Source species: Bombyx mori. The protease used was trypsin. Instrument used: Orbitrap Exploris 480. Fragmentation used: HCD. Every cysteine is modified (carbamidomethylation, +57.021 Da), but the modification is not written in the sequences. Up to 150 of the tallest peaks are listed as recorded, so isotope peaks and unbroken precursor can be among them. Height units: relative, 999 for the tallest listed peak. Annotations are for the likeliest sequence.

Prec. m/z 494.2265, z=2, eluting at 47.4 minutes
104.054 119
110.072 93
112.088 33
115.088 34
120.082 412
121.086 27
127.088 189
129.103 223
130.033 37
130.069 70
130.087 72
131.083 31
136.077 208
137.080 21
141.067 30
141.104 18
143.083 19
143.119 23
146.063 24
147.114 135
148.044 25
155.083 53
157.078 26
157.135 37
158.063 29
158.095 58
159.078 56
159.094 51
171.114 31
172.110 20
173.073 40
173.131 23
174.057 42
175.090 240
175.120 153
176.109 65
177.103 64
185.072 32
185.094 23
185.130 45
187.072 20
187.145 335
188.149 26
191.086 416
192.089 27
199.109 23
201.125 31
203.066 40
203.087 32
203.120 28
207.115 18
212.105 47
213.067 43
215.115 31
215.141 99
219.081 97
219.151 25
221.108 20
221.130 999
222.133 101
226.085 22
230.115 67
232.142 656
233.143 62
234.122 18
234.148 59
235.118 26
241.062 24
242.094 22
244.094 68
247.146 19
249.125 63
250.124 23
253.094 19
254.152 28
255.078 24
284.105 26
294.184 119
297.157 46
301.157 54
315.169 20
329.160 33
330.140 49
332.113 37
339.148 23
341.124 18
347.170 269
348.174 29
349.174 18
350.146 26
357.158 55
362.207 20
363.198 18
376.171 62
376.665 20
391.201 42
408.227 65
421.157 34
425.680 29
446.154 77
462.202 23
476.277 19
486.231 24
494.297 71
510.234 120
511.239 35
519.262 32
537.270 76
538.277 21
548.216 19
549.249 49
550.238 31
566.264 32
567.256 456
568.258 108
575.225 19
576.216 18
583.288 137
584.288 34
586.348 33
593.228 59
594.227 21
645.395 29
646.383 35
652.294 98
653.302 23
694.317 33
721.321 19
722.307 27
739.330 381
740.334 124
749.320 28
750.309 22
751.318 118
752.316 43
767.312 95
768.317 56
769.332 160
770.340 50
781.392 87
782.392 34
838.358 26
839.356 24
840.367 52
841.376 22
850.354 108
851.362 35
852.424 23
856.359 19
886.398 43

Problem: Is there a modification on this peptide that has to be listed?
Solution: No, none.

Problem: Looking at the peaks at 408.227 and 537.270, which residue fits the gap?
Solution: The gap equals 129.043 and corresponds to glutamate (E), which has a residue mass of 129.043.

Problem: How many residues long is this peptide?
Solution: 8 residues.

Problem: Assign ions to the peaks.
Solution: 147.114 y1 +K, 294.184 y2 +F, 408.227 y3 +N, 537.270 y4 +E, 652.294 y5 +D, 739.330 y6 +S, 886.398 y7 +F, 249.125 b2 +TF, 129.103 y1-H2O, 130.087 y1-NH3, 391.201 y3-NH3, 519.262 y4-H2O, 721.321 y6-H2O, 722.307 y6-NH3, 221.130 a2, 332.113 int(SDE), 446.154 int(SDEN), 120.082 imm. F, 121.086 imm. F+i, 222.133 a2+i, 538.277 y4+i, 653.302 y5+i, 740.334 y6+i

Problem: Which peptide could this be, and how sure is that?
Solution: {"TFSDENFK": 0.99}

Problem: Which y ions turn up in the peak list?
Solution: y1, y2, y3, y4, y5, y6 and y7.

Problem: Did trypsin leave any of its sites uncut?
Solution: None were missed.

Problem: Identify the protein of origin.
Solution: Peptidyl-prolyl cis-trans isomerase (692862, A0A8R2HRR1), residues 114 to 121.